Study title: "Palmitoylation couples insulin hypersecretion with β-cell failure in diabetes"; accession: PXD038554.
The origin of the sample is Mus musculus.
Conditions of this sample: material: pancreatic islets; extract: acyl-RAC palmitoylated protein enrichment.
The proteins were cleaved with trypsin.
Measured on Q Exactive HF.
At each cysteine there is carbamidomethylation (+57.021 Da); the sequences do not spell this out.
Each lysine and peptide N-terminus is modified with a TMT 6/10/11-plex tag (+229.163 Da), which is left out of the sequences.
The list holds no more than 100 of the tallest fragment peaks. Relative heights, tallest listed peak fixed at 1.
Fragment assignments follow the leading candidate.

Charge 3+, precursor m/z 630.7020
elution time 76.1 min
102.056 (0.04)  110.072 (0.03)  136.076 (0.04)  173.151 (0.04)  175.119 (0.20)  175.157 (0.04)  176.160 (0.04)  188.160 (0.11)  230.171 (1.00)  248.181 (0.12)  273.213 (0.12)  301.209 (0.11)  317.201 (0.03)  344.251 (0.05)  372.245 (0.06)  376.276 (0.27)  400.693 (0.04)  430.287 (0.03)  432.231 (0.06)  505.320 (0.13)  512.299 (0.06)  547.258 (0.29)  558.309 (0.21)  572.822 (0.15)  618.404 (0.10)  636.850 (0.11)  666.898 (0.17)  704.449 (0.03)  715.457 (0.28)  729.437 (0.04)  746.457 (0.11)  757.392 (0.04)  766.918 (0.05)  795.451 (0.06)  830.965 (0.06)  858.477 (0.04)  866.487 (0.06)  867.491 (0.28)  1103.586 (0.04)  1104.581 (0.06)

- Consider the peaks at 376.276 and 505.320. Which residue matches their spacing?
  gap=129.044; residue=glutamate (E); residue mass=129.043

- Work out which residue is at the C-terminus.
  Residue: lysine (K).

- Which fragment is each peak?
  376.276 [y1 +K]; 505.320 [y2 +E]; 618.404 [y3 +L]; 746.457 [y4 +Q]; 666.898 [y7^2 +NKD]; 795.451 [y10^2 +AAD]; 301.209 [b1 +A]; 372.245 [b2 +A]; 558.309 [b4 +AD]; 572.822 [b7^2 +NKD]; 636.850 [b8^2 +Q]; 729.437 [y4-NH3]; 273.213 [a1]; 344.251 [a2]; 102.056 [imm E]; 230.171 [tag ion]

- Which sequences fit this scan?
    AAADNKDQLEK | high

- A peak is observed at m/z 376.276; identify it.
  Peak m/z 376.276 -> y1: the last residue (K), charge 1+.

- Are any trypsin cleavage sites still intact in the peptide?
  1 skipped, after K6.